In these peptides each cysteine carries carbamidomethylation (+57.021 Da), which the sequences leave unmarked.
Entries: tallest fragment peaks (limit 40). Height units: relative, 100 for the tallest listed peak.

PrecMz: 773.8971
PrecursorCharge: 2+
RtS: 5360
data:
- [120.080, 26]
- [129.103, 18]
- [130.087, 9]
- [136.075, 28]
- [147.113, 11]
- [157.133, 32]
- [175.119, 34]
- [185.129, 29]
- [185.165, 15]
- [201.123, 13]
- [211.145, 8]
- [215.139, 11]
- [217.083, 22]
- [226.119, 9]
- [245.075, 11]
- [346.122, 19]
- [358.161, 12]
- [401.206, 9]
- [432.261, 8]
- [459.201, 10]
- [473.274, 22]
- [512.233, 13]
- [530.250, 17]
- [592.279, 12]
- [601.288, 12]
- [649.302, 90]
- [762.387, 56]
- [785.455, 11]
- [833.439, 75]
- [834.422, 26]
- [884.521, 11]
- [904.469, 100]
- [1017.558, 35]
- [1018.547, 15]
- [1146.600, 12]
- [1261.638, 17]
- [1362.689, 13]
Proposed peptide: ALTDELAALGCTGVR
Probability correct: 99%
Chemical formula: C64H111N19O23S
Monoisotopic mass: 1545.7821 Da
Mass error: -1.6 ppm
Explained intensity: 69%
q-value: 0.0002
Source protein: Estradiol 17-beta-dehydrogenase 11 (Hsd17b11, Q6AYS8)
Identified fragments: [(175.119, "y1"), (432.261, "y4"), (592.279, "y5"), (649.302, "y6"), (762.387, "y7"), (833.439, "y8"), (904.469, "y9"), (1017.558, "y10"), (1146.600, "y11"), (1261.638, "y12"), (1362.689, "y13"), (185.129, "b2"), (401.206, "b4"), (530.250, "b5"), (512.233, "b5-H2O"), (157.133, "a2"), (215.139, "internal LT"), (217.083, "internal TD"), (358.161, "internal DEL")]

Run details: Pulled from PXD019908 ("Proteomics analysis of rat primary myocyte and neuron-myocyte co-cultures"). Source organism: Rattus norvegicus. Conditions of this sample: material: neonatal cardiomyocyte and sympathetic neuron co-culture cells; treatment: co-culture with sympathetic stellate neurons. For digestion, trypsin was used. The spectra were recorded on Q Exactive.